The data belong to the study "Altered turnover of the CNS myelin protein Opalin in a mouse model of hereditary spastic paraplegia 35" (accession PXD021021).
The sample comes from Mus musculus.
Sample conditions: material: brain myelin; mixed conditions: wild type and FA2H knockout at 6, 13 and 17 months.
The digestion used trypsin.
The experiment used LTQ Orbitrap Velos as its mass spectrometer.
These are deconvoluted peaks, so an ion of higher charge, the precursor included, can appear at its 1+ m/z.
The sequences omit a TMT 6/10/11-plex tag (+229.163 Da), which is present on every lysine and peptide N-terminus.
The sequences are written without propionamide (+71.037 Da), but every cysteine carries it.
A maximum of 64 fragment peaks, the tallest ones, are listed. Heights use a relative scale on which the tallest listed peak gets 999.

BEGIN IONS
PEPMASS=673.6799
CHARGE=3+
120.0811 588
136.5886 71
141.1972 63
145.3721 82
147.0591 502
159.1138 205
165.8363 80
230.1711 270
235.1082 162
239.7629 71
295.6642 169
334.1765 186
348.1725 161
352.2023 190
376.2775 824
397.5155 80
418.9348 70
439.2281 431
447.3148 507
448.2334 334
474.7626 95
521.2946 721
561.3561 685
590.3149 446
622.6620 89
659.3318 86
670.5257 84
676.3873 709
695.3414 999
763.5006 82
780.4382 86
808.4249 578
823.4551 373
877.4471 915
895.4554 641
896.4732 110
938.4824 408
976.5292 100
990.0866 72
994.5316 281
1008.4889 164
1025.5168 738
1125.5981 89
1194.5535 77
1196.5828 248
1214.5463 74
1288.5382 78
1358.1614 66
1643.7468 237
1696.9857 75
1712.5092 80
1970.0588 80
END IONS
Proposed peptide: GAYCLSVSDFDNAK
Estimated confidence: high, 99%
Elemental formula: C83[13C]8H141N19[15N]2O28S
Precursor mass error: -0.3 ppm
Explained intensity: 69%
Backbone bonds with an ion: 11 of 13
Source protein: Proto-oncogene tyrosine-protein kinase Src (Src, P05480)
Organism: Mus musculus
Fragment annotation:
- 695.34: b4
- 877.45: b6-H2O
- 376.28: y1
- 1025.52: y7
- 521.29: b3
- 676.39: y4
- 561.36: y3
- 895.46: b6
- 120.08: Imm-F
- 808.42: b5
- 447.31: y2
- 938.48: y6
- 823.46: y5
- 994.53: b7
- 230.17: intact tag
- 1196.58: b9
- 1643.75: b13
- 1008.49: y7-NH3
- 235.11: internal-AY